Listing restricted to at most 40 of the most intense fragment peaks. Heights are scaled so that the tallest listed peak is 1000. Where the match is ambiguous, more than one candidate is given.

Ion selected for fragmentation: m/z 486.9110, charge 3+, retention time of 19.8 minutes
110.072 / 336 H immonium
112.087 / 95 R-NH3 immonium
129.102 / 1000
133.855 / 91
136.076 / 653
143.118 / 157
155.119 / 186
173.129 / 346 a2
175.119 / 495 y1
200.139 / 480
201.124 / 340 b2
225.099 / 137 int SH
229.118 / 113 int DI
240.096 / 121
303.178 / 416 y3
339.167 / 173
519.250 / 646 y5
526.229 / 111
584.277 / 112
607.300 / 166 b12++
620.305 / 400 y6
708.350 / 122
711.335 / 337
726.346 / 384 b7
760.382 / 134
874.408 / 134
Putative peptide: SLSHVSDITSEGAR (confidence 0.99)
Mods: none; Molecular formula: C59H99N19O24; Calculated mass: 1457.7110 Da; Error: +0.1 ppm; Cleavages seen: 7 of 13; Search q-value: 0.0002; Neutral mass: 1457.711 Da; Residues the ladder does not order: S1-L2, S3-D7, S10-E11

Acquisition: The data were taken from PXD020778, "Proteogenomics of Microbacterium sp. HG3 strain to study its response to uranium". The sample originates from Microbacterium sp. The protein sample was treated with trypsin for digestion. Acquisition instrument: Q Exactive HF.